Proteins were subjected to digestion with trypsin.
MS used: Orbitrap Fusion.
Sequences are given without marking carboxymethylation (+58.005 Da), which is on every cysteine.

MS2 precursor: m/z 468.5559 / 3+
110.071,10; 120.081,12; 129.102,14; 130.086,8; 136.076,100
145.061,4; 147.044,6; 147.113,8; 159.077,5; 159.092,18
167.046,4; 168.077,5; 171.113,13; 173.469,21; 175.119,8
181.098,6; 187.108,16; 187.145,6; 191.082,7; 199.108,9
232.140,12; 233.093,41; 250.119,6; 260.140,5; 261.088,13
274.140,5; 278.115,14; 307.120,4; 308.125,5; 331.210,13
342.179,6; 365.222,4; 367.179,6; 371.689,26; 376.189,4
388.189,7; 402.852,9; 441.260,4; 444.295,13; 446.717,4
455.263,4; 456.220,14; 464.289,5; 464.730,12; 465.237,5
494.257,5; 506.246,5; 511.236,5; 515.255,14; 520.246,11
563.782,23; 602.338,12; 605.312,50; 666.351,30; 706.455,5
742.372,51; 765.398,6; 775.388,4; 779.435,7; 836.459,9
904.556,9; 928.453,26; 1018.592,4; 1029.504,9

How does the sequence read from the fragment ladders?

Given a precursor m/z of 468.5559 and a charge of 3+, the neutral mass equals 1402.646 Da.

y ions, from the C-terminus, starting at water plus a proton (19.018):
y1 175.119: +156.101 = R
y2 232.140: +57.021 = G
y3 331.210: +99.070 = V
y4 444.295: +113.085 = L/I
y5 605.312: +161.017 = C(+58.01)
y6 742.372: +137.060 = H
y7 928.453: +186.081 = W
y8 1029.504: +101.051 = T
From: last y ion; to: whole peptide (MH+); difference: 374.15 = an open gap

That gives {374.15}TWHCLVGR; these steps do not settle the rest. Each L may be isoleucine.

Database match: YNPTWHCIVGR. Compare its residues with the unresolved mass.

Gap 374.15 -> YNP (374.159)
Total: 1402.645 Da calculated, 1402.646 Da from the precursor.

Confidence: confident
Peak annotations: 175.119: y1; 232.140: y2; 331.210: y3; 444.295: y4; 605.312: y5; 742.372: y6; 371.689: y6(2+); 928.453: y7; 464.730: y7(2+); 1029.504: y8; 515.255: y8(2+); 563.782: y9(2+); 376.189: y9(3+); 278.115: b2; 456.220: y7-NH3(2+); 506.246: y8-H2O(2+); 261.088: b2-NH3; 250.119: a2; 171.113: PT-CO internal; 181.098: PT-H2O internal; 199.108: PT internal; 511.236: HCIV internal; 110.071: immonium H; 136.076: immonium Y; 159.092: immonium W